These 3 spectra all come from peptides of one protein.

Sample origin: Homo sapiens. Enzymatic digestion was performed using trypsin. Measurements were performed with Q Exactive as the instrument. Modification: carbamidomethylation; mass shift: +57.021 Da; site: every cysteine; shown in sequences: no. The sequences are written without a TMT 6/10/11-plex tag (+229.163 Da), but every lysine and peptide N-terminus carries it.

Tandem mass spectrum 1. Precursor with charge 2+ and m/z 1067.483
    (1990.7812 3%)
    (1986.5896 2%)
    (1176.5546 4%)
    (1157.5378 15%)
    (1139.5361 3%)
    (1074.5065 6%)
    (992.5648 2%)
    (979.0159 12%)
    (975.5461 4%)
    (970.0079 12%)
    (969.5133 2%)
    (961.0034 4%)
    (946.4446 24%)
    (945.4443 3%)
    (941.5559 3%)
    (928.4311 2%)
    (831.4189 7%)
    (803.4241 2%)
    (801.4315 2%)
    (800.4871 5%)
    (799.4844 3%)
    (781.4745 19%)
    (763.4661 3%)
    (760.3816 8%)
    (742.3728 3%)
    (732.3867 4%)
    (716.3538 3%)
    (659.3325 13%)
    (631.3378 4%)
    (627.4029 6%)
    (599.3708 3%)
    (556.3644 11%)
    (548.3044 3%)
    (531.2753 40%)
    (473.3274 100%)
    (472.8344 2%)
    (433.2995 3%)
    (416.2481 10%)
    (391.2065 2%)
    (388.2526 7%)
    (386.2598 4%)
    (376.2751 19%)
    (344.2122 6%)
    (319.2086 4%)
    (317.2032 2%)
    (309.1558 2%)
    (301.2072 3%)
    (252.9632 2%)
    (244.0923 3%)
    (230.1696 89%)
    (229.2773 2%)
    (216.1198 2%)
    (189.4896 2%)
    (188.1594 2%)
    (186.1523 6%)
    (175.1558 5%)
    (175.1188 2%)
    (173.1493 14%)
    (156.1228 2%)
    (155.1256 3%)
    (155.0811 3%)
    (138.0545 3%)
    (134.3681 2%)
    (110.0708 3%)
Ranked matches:
#1 WDQTADQT(ph)PGAT(ph)PK - almost certain, 99%
Identified fragments: 155.0811 [internal-PG] | 230.1696 [tag ion] | 244.0923 [internal-DQ] | 376.2751 [y1] | 388.2526 [a1] | 416.2481 [b1] | 473.3274 [y2] | 531.2753 [b2] | 556.3644 [y3-H3PO4] | 627.4029 [y4-H3PO4] | 631.3378 [a3] | 659.3325 [b3] | 732.3867 [a4] | 742.3728 [b4-H2O] | 760.3816 [b4] | 781.4745 [y6-H3PO4] | 803.4241 [a5] | 831.4189 [b5] | 928.4311 [b6-H2O] | 946.4446 [b6] | 1074.5065 [b7] | 1157.5378 [b8-H3PO4]

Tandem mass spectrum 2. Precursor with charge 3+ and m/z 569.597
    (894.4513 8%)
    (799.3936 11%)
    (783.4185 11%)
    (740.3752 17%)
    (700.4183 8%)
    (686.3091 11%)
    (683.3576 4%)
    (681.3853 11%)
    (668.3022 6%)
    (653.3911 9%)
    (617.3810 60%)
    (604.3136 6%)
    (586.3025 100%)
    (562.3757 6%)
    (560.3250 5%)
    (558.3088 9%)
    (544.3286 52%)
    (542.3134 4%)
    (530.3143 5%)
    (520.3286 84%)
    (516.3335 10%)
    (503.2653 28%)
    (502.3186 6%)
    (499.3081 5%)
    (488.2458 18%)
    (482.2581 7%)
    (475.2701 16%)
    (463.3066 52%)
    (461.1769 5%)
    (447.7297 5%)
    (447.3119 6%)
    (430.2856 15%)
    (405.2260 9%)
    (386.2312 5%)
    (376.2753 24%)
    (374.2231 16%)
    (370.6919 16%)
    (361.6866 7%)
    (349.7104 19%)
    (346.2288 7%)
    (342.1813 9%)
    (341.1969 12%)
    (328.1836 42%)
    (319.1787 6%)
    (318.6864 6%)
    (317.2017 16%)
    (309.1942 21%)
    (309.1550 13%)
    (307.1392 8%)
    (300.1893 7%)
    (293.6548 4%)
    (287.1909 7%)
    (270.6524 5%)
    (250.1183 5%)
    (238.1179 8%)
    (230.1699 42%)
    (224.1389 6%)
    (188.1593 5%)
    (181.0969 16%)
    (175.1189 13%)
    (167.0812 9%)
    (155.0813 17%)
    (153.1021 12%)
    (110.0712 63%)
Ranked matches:
#1 GSET(ph)PGAT(ph)PGSK - almost certain, 99%
Identified fragments: 155.0813 [internal-PG] | 230.1699 [tag ion] | 287.1909 [b1] | 300.1893 [y4-H2O++] | 309.1942 [y4++] | 346.2288 [a2] | 374.2231 [b2] | 376.2753 [y1] | 386.2312 [y6-H3PO4++] | 463.3066 [y2] | 475.2701 [a3] | 502.3186 [y3-H2O] | 503.2653 [b3] | 520.3286 [y3] | 586.3025 [b4-H3PO4] | 617.3810 [y4] | 683.3576 [b5-H3PO4] | 700.4183 [y5-H3PO4] | 740.3752 [b6-H3PO4]

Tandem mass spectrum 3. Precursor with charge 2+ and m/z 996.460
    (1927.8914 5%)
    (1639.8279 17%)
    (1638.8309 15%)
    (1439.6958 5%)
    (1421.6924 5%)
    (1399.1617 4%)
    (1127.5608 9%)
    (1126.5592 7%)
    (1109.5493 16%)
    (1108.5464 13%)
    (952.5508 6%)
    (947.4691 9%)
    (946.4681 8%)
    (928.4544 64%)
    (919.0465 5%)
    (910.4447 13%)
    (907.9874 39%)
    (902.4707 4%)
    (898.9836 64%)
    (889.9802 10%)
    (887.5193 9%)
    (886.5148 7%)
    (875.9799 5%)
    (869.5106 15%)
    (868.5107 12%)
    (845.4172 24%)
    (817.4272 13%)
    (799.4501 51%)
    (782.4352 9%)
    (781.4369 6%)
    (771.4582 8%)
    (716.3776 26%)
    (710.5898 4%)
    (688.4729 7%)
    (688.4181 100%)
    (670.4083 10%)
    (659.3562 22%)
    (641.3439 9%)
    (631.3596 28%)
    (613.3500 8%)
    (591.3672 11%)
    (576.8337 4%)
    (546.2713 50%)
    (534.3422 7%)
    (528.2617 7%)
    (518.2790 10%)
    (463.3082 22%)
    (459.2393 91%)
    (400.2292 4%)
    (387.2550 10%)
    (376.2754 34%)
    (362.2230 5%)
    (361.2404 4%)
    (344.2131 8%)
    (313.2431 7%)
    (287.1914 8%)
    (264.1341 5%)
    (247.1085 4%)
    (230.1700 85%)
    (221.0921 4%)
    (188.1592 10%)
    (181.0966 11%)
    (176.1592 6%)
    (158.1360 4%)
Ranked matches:
#1 GGDSIGET(ph)PT(ph)PGASK - almost certain, 99%
Identified fragments: 230.1700 [tag ion] | 287.1914 [b1] | 344.2131 [b2] | 376.2754 [y1] | 459.2393 [b3] | 463.3082 [y2] | 518.2790 [a4] | 528.2617 [b4-H2O] | 534.3422 [y3] | 546.2713 [b4] | 591.3672 [y4] | 631.3596 [a5] | 641.3439 [b5-H2O] | 659.3562 [b5] | 670.4083 [y5-H2O] | 688.4181 [y5] | 716.3776 [b6] | 771.4582 [y6-H3PO4] | 817.4272 [a7] | 845.4172 [b7] | 868.5107 [y7-H3PO4] | 928.4544 [b8-H3PO4] | 947.4691 [precursor-H3PO4++]

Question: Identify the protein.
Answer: Splicing factor 3B subunit 1 (SF3B1, O75533).

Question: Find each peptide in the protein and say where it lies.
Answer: WDQTADQTPGATPK (200-213), GSETPGATPGSK (241-252), GGDSIGETPTPGASK (319-333).

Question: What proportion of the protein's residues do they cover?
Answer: Of 1304 residues, they cover 41 (3%).